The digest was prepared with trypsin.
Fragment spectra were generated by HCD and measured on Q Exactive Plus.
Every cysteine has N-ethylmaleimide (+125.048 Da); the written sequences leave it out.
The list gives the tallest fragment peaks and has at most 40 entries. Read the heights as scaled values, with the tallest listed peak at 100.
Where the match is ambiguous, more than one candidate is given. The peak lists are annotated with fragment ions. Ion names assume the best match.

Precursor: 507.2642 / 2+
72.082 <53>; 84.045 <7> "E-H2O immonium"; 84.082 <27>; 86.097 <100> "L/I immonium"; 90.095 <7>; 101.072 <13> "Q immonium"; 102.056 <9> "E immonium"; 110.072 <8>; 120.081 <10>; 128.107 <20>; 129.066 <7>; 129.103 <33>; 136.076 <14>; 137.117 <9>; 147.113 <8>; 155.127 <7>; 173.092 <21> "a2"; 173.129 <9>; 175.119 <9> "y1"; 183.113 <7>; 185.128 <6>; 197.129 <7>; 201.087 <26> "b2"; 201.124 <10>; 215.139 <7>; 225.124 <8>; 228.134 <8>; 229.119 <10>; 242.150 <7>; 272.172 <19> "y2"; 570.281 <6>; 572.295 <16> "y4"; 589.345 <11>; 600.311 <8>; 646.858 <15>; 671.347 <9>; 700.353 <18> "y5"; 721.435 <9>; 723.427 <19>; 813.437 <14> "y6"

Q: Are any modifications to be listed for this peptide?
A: No reportable modification.

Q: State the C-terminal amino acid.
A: Arginine, R.

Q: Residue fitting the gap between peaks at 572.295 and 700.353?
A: Gap 128.058: glutamine (Q), residue mass 128.059.

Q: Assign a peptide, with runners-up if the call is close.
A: AEIQNWPR
Assignment confidence: 0.99

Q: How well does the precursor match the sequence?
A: Error in ppm: +4.7 (calculated m/z 507.2618).

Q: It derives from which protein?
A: NudC domain-containing protein 1 (HSP20, Q9VYT5), residues 368 to 375 (not unique: other genes encoding it, 1).